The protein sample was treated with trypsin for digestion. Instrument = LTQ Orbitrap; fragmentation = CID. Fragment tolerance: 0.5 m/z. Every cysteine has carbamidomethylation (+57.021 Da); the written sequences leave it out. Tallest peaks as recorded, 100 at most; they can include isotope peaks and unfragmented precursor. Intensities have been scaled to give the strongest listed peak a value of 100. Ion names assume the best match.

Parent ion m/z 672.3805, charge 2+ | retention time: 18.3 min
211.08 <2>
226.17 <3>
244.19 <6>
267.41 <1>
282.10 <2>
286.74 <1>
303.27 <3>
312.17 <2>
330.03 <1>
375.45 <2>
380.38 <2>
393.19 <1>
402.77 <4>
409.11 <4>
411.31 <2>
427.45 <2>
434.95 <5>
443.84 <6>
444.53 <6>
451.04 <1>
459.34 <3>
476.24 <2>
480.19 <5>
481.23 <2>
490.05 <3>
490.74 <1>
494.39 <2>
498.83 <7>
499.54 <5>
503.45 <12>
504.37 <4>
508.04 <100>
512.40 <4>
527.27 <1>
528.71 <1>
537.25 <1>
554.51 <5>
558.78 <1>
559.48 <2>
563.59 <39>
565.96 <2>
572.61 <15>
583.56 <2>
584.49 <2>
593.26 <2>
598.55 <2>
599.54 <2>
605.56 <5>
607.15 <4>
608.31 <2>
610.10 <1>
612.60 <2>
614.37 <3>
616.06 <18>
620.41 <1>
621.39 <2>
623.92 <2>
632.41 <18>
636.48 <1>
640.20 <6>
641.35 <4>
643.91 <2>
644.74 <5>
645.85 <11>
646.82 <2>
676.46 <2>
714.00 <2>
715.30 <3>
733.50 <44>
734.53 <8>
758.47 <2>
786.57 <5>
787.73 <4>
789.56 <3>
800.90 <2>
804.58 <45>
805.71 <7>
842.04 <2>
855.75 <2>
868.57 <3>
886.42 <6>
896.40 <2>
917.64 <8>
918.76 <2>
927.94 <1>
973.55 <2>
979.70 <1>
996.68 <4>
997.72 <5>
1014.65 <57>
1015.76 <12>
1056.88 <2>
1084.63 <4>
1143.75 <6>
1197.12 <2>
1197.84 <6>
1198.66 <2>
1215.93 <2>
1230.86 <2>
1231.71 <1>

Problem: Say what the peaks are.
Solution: 303.27 [y2], 503.45 [y4], 632.41 [y5], 733.50 [y6], 804.58 [y7], 917.64 [y8], 459.34 [y8++], 1014.65 [y9], 508.04 [y9++], 1143.75 [y10], 572.61 [y10++], 616.06 [y11++], 1197.84 [b11], 614.37 [y5-H2O], 786.57 [y7-H2O], 996.68 [y9-H2O], 997.72 [y9-NH3], 563.59 [y10-H2O++], 312.17 [b3-H2O], 512.40 [a5], 504.37 [y4 iso1], 734.53 [y6 iso1], 805.71 [y7 iso1], 918.76 [y8 iso1], 1015.76 [y9 iso1], 1198.66 [b11 iso1]

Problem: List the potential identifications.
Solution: ISEPLATETVRK
Confidence: high, 99%
Competing matches: n/a